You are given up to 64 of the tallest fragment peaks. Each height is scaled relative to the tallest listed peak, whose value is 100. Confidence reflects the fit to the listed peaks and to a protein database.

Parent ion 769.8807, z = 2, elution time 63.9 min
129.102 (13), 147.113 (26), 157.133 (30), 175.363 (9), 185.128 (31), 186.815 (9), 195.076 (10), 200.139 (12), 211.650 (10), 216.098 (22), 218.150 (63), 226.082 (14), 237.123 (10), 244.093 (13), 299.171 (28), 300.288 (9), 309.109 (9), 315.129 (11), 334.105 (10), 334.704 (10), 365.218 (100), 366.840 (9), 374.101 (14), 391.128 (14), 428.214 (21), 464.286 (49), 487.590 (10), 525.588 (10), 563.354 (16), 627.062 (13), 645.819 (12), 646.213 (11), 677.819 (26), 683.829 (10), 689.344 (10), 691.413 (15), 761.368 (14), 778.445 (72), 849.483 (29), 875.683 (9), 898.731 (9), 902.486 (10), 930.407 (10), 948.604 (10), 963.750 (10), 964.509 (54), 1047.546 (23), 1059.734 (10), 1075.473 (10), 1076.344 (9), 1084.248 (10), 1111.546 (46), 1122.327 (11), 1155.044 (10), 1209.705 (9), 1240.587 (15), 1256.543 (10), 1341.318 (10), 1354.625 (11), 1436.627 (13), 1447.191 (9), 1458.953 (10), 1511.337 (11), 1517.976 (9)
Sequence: LANEM[+15.9949]DASQVVFAK, probability 0.99
Modified residues: oxidation on M5 | Molecular formula: C66H107N17O23S | Monoisotopic mass: 1537.7446 Da | Precursor error: +1.4 ppm | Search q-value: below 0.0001 | Protein match: Thioredoxin f1 (TRXf1, Q84XR8) | Observed mass: 1537.747 Da | Order not fixed by the main ion series: L1-A2
Fragment annotation: y(3) = 365.22 | y(7) = 778.45 | y(2) = 218.15 | y(9) = 964.51 | y(4) = 464.29 | y(10) = 1111.55 | b(2) = 185.13 | a(2) = 157.13 | y(8) = 849.48 | b(3) = 299.17 | y(1) = 147.11 | y(12)²⁺ = 677.82 | y(10)-CH4SO = 1047.55 | int SQ = 216.10 | b(4) = 428.21 | y(5) = 563.35 | y(11) = 1240.59 | y(6) = 691.41 | int NEM[+15.9949] = 391.13 | precursor-NH3²⁺ = 761.37 | int NE-H2O = 226.08 | y(1)-H2O = 129.10 | int NE = 244.09 | y(2)-H2O = 200.14 | y(12)-CH4SO²⁺ = 645.82 | y(12) = 1354.63 | int ANE = 315.13 | b(10) = 1075.47 | int M[+15.9949]DA = 334.11

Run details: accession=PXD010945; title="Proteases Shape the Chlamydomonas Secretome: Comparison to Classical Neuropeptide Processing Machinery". The specimen is from Chlamydomonas reinhardtii. Experimental condition: material: soluble secretome of mating gametes; extract: SDS-PAGE gel slice, tryptic digest. enzyme=trypsin. What were the spectra measured on? Orbitrap Fusion.